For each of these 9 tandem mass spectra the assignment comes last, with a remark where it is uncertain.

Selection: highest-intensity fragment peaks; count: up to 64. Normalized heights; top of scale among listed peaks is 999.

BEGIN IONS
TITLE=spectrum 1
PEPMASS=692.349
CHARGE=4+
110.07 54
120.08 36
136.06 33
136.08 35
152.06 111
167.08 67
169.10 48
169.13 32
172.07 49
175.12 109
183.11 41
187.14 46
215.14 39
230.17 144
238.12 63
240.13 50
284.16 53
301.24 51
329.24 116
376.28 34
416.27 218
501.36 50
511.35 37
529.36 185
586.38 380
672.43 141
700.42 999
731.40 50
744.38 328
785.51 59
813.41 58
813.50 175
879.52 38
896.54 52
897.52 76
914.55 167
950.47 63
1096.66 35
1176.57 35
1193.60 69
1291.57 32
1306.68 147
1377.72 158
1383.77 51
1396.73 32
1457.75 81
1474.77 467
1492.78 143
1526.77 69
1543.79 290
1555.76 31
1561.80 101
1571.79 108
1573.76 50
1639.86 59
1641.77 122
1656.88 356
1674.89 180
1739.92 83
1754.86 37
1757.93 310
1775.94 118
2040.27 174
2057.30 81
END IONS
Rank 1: (+229.16)-VSIGNITLS(+79.97)PAISRHS(+79.97)PVQMNR
Probability correct: 0.98
Could also be: n/a
Mods: a TMT 6/10/11-plex tag on the N-terminus, phosphorylation on S9 and phosphorylation on S16 | Theoretical neutral mass: 2765.3652 Da
Assigned peaks: y1+ (175.12) | y6+ (744.38) | y10+ (1291.57) | b1+ (329.24) | b2+ (416.27) | b3+ (529.36) | b4+ (586.38) | b5+ (700.42) | b6+ (813.50) | b7+ (914.55) | y7-H3PO4+ (813.41) | y8-H3PO4+ (950.47) | y10-H3PO4+ (1193.60) | y11-H3PO4+ (1306.68) | y12-H3PO4+ (1377.72) | y13-H3PO4+ (1474.77) | y14-H3PO4+ (1641.77) | y15-H3PO4+ (1754.86) | b3-H2O+ (511.35) | b7-H2O+ (896.54) | b7-NH3+ (897.52) | b9-H3PO4+ (1096.66) | b15-H3PO4++ (879.52) | a1+ (301.24) | a3+ (501.36) | a5+ (672.43) | a6+ (785.51) | PA internal (169.10) | GN internal (172.07) | IT-CO internal (187.14) | IT internal (215.14) | imm(H) (110.07) | cleaved tag (230.17)

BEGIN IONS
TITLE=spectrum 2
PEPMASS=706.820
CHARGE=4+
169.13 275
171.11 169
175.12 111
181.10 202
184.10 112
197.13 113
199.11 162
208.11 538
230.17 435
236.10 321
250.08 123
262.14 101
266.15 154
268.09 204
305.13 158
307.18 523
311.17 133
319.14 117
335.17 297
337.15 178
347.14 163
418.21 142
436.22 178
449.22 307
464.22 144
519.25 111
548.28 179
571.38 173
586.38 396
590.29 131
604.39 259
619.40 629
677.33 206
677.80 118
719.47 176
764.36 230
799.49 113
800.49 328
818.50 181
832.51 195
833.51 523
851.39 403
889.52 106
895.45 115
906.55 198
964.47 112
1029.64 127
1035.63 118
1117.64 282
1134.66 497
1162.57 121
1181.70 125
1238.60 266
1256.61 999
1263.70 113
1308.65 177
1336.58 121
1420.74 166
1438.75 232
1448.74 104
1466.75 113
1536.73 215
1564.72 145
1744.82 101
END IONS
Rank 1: (+229.16)-EQGT(+79.97)ESRSST(+79.97)PLPTISSSAENTR
Probability correct: 0.25
Could also be: (+229.16)-EQGT(+79.97)ESRSS(+79.97)TPLPTISSSAENTR (confidence 0.15); (+229.16)-EQGT(+79.97)ESRS(+79.97)STPLPTISSSAENTR (confidence 0.10); (+229.16)-EQGT(+79.97)ES(+79.97)RSSTPLPTISSSAENTR (confidence 0.10); something else (confidence 0.40)
Assigned peaks (best match): y1+ (175.12) | y4+ (519.25) | y5+ (590.29) | y6+ (677.33) | y7+ (764.36) | y8+ (851.39) | y9+ (964.47) | y11+ (1162.57) | b10-H3PO4++ (677.80) | b12-H3PO4+ (1564.72) | cleaved tag (230.17)

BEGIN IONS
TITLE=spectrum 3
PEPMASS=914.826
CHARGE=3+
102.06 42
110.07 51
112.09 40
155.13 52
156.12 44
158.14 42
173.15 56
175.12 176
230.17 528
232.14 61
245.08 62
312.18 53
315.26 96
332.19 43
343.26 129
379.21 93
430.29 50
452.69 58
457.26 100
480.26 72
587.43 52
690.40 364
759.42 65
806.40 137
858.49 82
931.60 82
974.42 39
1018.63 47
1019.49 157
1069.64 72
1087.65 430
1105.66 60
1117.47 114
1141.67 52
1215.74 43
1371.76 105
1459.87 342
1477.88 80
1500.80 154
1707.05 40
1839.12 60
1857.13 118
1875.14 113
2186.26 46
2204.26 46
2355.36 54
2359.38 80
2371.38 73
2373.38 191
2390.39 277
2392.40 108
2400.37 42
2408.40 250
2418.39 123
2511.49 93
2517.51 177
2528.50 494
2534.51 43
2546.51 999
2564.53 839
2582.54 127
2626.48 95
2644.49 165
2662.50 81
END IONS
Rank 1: (+229.16)-ISSGK(+229.16)SS(+79.97)PFK(+229.16)VS(+79.97)PLTFGR
Probability correct: 0.98
Could also be: n/a
Mods: a TMT 6/10/11-plex tag on the N-terminus, a TMT 6/10/11-plex tag on K5, phosphorylation on S7, a TMT 6/10/11-plex tag on K10 and phosphorylation on S12 | Theoretical neutral mass: 2741.4527 Da
Assigned peaks: y1+ (175.12) | y2+ (232.14) | y3+ (379.21) | y4+ (480.26) | y6+ (690.40) | b1+ (343.26) | b2+ (430.29) | b5+ (931.60) | b6+ (1018.63) | y7-H3PO4+ (759.42) | y8-H3PO4+ (858.49) | y9-H3PO4+ (1215.74) | y11-H3PO4+ (1459.87) | b7-H3PO4+ (1087.65) | a1+ (315.26) | imm(R-NH3) (112.09) | cleaved tag (230.17)

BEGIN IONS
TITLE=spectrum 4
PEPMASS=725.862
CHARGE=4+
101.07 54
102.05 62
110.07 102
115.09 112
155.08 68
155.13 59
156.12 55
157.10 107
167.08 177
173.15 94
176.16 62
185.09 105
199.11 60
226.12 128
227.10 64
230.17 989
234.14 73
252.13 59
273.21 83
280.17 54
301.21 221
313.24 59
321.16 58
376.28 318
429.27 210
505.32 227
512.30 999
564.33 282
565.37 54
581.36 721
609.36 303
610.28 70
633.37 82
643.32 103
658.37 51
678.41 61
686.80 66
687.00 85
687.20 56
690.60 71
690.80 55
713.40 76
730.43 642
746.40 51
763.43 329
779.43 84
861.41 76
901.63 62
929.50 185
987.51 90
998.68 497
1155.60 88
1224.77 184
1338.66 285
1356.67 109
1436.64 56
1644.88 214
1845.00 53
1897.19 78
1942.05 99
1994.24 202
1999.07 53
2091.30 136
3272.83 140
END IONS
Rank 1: (+229.16)-AQT(+79.97)PPGPSLSGSK(+229.16)S(+79.97)PC(+57.02)PQEK(+229.16)
Probability correct: 0.75
Could also be: (+229.16)-AQT(+79.97)PPGPSLSGS(+79.97)K(+229.16)SPC(+57.02)PQEK(+229.16) (confidence 0.20)
Assigned peaks (best match): y1+ (376.28) | y2+ (505.32) | y3+ (633.37) | y4+ (730.43) | y6+ (987.51) | b1+ (301.21) | b2+ (429.27) | b3+ (610.28) | b6+ (861.41) | y4-NH3+ (713.40) | y10-H3PO4++ (779.43) | y11-H3PO4+ (1644.88) | y13-H3PO4+ (1845.00) | y14-H3PO4+ (1942.05) | y15-H3PO4+ (1999.07) | b3-H3PO4+ (512.30) | b4-H3PO4+ (609.36) | b6-H3PO4+ (763.43) | a1+ (273.21) | PG internal (155.08) | PS-CO internal (157.10) | PS-H2O internal (167.08) | PS internal (185.09) | PQ internal (226.12) | PPG internal (252.13) | imm(Q) (101.07) | imm(E) (102.05) | cleaved tag (230.17)

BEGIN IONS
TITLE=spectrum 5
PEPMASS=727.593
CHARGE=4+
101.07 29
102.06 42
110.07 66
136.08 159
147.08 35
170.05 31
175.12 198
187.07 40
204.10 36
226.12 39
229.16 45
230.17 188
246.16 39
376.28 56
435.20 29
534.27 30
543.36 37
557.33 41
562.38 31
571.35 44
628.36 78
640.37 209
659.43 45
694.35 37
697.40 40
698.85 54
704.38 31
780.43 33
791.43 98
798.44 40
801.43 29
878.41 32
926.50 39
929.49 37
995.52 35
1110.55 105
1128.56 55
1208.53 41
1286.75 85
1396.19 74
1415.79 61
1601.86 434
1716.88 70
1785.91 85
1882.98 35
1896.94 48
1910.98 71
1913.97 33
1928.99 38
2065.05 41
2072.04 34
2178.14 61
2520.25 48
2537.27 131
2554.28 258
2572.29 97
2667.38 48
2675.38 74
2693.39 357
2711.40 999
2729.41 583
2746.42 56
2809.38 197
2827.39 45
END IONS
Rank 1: (+229.16)-ARNS(+79.97)GTQS(+79.97)DGEEK(+229.16)QPGLVMER
Probability correct: 0.98
Could also be: n/a
Mods: a TMT 6/10/11-plex tag on the N-terminus, phosphorylation on S4, phosphorylation on S8 and a TMT 6/10/11-plex tag on K13 | Theoretical neutral mass: 2906.3400 Da
Assigned peaks: y1+ (175.12) | y3+ (435.20) | y4+ (534.27) | y6+ (704.38) | y7+ (801.43) | y8+ (929.49) | y9+ (1286.75) | y10+ (1415.79) | y12+ (1601.86) | y13+ (1716.88) | b2++ (229.16) | b3+ (571.35) | y14-H3PO4+ (1785.91) | y15-H3PO4+ (1913.97) | y17-H3PO4+ (2072.04) | b4-H3PO4+ (640.37) | b5-H3PO4+ (697.40) | b6-H3PO4+ (798.44) | b6-H2O+ (878.41) | b7-H3PO4+ (926.50) | b9-H3PO4+ (1208.53) | a3+ (543.36) | imm(Q) (101.07) | imm(E) (102.06) | cleaved tag (230.17)

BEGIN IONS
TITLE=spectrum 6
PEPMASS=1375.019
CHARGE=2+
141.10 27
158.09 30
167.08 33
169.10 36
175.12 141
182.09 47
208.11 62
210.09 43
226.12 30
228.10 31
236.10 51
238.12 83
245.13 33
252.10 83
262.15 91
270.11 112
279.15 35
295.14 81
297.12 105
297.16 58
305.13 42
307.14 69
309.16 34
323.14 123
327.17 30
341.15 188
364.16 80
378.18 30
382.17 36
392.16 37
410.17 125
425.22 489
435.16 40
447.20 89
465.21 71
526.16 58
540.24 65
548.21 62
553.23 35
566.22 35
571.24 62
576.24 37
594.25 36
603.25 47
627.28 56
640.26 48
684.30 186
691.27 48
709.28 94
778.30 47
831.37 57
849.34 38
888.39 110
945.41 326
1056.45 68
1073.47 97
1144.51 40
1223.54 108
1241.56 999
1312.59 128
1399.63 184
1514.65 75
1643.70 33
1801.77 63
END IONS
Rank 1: (+42.01)-ASS(+79.97)ASSS(+79.97)PAGTEDSAPAQGGFGSDYSR
Probability correct: 0.45
Could also be: (+42.01)-AS(+79.97)SASSS(+79.97)PAGTEDSAPAQGGFGSDYSR (confidence 0.25); (+42.01)-ASSAS(+79.97)SS(+79.97)PAGTEDSAPAQGGFGSDYSR (confidence 0.10); (+42.01)-ASS(+79.97)ASS(+79.97)SPAGTEDSAPAQGGFGSDYSR (confidence 0.10); something else (confidence 0.10)
Assigned peaks (best match): y1+ (175.12) | y2+ (262.15) | y3+ (425.22) | y4+ (540.24) | y5+ (627.28) | y6+ (684.30) | y7+ (831.37) | y8+ (888.39) | y9+ (945.41) | y10+ (1073.47) | y11+ (1144.51) | y12+ (1241.56) | y13+ (1312.59) | y14+ (1399.63) | y15+ (1514.65) | y16+ (1643.70) | y18+ (1801.77) | b5+ (526.16) | y1-NH3+ (158.09) | y2-NH3+ (245.13) | y10-NH3+ (1056.45) | y12-H2O+ (1223.54) | b3-H3PO4+ (270.11) | b4-H3PO4+ (341.15) | PA-CO internal (141.10) | PA internal (169.10) | PAG internal (226.12) | PAQ internal (297.16) | PAGT internal (327.17) | PAGTED internal (571.24)

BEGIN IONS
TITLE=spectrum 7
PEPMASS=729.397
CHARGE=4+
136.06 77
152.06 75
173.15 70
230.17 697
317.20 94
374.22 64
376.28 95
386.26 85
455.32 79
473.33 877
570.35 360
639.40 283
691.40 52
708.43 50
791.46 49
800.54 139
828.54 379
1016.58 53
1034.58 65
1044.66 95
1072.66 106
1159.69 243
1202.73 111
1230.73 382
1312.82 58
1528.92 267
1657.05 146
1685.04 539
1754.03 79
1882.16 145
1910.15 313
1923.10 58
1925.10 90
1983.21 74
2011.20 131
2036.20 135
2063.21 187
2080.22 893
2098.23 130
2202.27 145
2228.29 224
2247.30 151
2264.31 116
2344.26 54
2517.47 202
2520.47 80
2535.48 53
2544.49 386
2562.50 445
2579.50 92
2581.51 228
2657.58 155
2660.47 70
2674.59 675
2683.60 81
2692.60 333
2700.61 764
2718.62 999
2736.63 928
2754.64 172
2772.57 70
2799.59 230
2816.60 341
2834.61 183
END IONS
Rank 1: (+229.16)-SGPK(+229.16)PFSAPK(+229.16)PQTS(+79.97)PS(+79.97)PK(+229.16)
Probability correct: 0.85
Could also be: (+229.16)-SGPK(+229.16)PFSAPK(+229.16)PQT(+79.97)SPS(+79.97)PK(+229.16) (confidence 0.10)
Mods: a TMT 6/10/11-plex tag on the N-terminus, a TMT 6/10/11-plex tag on K4, a TMT 6/10/11-plex tag on K10, phosphorylation on S14, phosphorylation on S16 and a TMT 6/10/11-plex tag on K18 | Theoretical neutral mass: 2913.5578 Da
Assigned peaks (best match): y1+ (376.28) | y2+ (473.33) | b1+ (317.20) | b2+ (374.22) | b4+ (828.54) | b6+ (1072.66) | b7+ (1159.69) | b8+ (1230.73) | b10+ (1685.04) | b12+ (1910.15) | b13+ (2011.20) | y2-H2O+ (455.32) | y4-H3PO4+ (639.40) | b14-H3PO4+ (2080.22) | b16-H3PO4+ (2344.26) | a4+ (800.54) | a6+ (1044.66) | a8+ (1202.73) | a10+ (1657.05) | a12+ (1882.16) | a13+ (1983.21) | cleaved tag (230.17)

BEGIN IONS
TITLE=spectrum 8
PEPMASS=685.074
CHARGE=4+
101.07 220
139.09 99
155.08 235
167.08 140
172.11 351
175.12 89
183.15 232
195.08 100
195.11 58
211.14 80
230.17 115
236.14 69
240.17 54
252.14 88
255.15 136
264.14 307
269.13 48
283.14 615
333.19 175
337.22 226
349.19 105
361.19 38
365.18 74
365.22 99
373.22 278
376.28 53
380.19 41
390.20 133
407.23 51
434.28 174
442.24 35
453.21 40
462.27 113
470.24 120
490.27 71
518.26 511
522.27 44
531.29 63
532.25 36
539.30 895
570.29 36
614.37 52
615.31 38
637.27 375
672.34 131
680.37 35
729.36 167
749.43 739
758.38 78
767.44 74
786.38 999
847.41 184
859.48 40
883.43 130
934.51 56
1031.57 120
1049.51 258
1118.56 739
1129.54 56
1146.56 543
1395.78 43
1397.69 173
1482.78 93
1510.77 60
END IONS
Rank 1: (+229.16)-C(+57.02)QPGGGPPS(+79.97)PPPGIPGQPLPS(+79.97)PTR
Probability correct: 0.98
Could also be: n/a
Mods: a TMT 6/10/11-plex tag on the N-terminus, carbamidomethylation on C1, phosphorylation on S9 and phosphorylation on S21 | Theoretical neutral mass: 2736.2699 Da
Assigned peaks: y1+ (175.12) | y3+ (373.22) | y5+ (637.27) | y7+ (847.41) | y10+ (1129.54) | b1+ (390.20) | b2+ (518.26) | b3+ (615.31) | b4+ (672.34) | b5+ (729.36) | b6+ (786.38) | b7+ (883.43) | y4-H3PO4+ (442.24) | y5-H3PO4+ (539.30) | y7-H3PO4+ (749.43) | y9-H3PO4+ (934.51) | y10-H3PO4+ (1031.57) | y14-H3PO4+ (1395.78) | b9-H3PO4+ (1049.51) | b10-H3PO4+ (1146.56) | b13-H3PO4+ (1397.69) | b14-H3PO4+ (1510.77) | a2+ (490.27) | a6+ (758.38) | PG internal (155.08) | IP-CO internal (183.15) | PP internal (195.11) | IP internal (211.14) | GPP internal (252.14) | PGGG internal (269.13) | QPG internal (283.14) | PPPG internal (349.19) | PPGI internal (365.22) | PGQP internal (380.19) | PPPGI internal (462.27) | imm(Q) (101.07) | cleaved tag (230.17)

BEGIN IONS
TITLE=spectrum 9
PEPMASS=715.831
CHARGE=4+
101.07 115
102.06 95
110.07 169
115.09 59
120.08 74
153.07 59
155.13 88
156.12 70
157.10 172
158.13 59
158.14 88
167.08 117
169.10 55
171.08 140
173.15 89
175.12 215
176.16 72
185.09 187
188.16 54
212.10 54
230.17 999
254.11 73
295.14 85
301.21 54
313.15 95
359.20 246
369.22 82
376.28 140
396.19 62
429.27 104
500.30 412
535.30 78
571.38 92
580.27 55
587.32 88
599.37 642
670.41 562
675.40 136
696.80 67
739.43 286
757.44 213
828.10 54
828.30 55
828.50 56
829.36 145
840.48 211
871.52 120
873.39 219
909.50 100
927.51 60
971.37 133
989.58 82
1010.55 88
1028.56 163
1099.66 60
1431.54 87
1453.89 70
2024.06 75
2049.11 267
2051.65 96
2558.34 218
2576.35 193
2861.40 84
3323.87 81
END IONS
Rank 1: (+229.16)-AQAVASTSTVPSPSQTM(+15.99)PSC(+57.02)TS(+79.97)PSR
Probability correct: 0.75
Could also be: (+229.16)-AQAVASTSTVPSPSQTM(+15.99)PS(+79.97)C(+57.02)TSPSR (confidence 0.05); (+229.16)-AQAVASTSTVPSPSQTM(+15.99)PSC(+57.02)T(+79.97)SPSR (confidence 0.05)
Assigned peaks (best match): y1+ (175.12) | y3+ (359.20) | y8+ (971.37) | b1+ (301.21) | b2+ (429.27) | b3+ (500.30) | b4+ (599.37) | b5+ (670.41) | b6+ (757.44) | y8-H3PO4+ (873.39) | b6-H2O+ (739.43) | b7-H2O+ (840.48) | b8-H2O+ (927.51) | b9-H2O+ (1028.56) | a4+ (571.38) | PSQ-H2O internal (295.14) | PSQ internal (313.15) | imm(Q) (101.07) | cleaved tag (230.17)

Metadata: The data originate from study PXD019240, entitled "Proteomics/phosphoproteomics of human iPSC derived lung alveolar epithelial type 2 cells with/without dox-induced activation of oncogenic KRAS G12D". Organism(s): Homo sapiens. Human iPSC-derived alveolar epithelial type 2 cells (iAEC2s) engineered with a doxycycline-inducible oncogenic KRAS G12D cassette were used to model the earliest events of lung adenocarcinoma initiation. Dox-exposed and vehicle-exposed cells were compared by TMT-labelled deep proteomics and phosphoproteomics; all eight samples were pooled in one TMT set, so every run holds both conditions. Enzyme: trypsin. Instrument | Q Exactive HF-X. Fragment m/z values are singly charged equivalents where a charge could be assigned, and as recorded otherwise.